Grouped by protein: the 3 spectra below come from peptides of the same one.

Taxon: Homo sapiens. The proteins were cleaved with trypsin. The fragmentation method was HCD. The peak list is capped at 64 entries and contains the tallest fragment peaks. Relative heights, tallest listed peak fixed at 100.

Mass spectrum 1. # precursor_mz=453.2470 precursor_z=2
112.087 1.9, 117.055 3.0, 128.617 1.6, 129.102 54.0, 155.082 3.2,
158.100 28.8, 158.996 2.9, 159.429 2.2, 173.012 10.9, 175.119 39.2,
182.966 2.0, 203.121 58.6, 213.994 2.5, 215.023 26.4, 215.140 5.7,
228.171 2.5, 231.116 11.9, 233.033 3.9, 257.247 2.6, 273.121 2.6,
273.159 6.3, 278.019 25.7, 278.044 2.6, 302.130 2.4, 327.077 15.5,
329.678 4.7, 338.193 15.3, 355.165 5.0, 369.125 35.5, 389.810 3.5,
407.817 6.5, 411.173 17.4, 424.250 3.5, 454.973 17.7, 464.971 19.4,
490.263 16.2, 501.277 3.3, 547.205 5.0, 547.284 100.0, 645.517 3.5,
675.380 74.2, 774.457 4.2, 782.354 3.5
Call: MVKGSIDR
Posterior probability: 99%
Peaks accounted for: 112.09 (imm R-NH3), 175.12 (y1), 203.12 (a2), 228.17 (int VK), 231.12 (b2), 273.12 (y2-NH3), 329.68 (y6-NH3^2+), 338.19 (y6^2+), 490.26 (y4), 547.28 (y5), 675.38 (y6)

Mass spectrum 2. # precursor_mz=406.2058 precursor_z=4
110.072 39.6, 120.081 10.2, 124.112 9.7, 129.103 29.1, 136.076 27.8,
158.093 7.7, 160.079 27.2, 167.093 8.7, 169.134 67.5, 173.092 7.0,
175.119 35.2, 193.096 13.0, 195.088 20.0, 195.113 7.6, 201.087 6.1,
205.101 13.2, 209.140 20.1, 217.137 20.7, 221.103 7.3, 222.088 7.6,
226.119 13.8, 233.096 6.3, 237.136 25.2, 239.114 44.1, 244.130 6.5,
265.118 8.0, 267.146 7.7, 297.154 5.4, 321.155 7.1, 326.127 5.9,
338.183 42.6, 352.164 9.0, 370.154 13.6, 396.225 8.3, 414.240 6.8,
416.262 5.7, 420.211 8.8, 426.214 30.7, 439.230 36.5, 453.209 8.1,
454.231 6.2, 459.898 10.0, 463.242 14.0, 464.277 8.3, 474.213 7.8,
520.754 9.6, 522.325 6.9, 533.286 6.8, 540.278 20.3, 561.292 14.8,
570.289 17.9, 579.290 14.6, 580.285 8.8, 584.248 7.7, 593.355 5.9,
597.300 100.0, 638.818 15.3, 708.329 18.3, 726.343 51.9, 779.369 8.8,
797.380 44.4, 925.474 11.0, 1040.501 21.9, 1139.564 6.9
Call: LMTHVDKAEGTTYR
Posterior probability: 99%
Peaks accounted for: 110.07 (imm H), 136.08 (imm Y), 158.09 (y1-NH3), 173.09 (int AE-CO), 175.12 (y1), 201.09 (int AE), 205.10 (int MT-CO), 209.14 (int HV-CO), 217.14 (a2), 221.10 (int TH-H2O), 233.10 (int MT), 237.14 (int HV), 239.11 (int TH), 244.13 (int DK), 265.12 (int TY), 321.16 (y2-NH3), 338.18 (y2), 352.16 (int HVD), 370.15 (int MTH), 426.21 (y11^3+), 439.23 (y3), 453.21 (int THVD), 454.23 (y8-H2O^2+), 459.90 (y12^3+), 463.24 (y8^2+), 520.75 (y9^2+), 540.28 (y4), 570.29 (y10^2+), 579.29 (y5-H2O), 597.30 (y5), 638.82 (y11^2+), 708.33 (y6-H2O), 726.34 (y6), 779.37 (y7-H2O), 797.38 (y7), 925.47 (y8), 1040.50 (y9), 1139.56 (y10)

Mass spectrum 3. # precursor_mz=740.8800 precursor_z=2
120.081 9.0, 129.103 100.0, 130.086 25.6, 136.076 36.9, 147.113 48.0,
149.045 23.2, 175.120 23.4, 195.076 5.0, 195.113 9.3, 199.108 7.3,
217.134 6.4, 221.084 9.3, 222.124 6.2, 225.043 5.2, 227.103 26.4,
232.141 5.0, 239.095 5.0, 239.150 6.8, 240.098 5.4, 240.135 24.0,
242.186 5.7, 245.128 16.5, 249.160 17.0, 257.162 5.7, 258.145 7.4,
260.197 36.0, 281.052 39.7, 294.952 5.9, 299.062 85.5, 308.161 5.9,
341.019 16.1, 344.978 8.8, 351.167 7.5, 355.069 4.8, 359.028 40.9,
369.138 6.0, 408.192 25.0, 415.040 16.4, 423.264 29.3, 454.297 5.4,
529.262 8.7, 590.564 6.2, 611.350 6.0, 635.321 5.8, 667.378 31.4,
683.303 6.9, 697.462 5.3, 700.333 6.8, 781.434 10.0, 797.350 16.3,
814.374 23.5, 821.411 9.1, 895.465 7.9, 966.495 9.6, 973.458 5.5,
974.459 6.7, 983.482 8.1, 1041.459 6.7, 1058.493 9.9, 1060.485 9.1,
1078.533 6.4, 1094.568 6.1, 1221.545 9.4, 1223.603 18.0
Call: KQ[+0.9840]EQANNPFYIK
Posterior probability: 85%
Peaks accounted for: 120.08 (imm F), 129.10 (y1-H2O), 130.09 (y1-NH3), 136.08 (imm Y), 147.11 (y1), 240.14 (b2-H2O), 242.19 (y2-H2O), 258.15 (b2), 260.20 (y2), 408.19 (int PFY), 423.26 (y3), 667.38 (y5), 683.30 (b6-NH3), 700.33 (b6), 781.43 (y6), 797.35 (b7-NH3), 814.37 (b7), 895.47 (y7), 966.50 (y8), 1041.46 (b9-NH3), 1058.49 (b9), 1094.57 (y9), 1221.55 (b10), 1223.60 (y10)

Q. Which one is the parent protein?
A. AP-3 complex subunit delta-1 (AP3D1, O14617).

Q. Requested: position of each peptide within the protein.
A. MVKGSIDR (5-12), LMTHVDKAEGTTYR (380-393), KQEQANNPFYIK (673-684).

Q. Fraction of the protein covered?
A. Coverage 3% (34/1153 residues).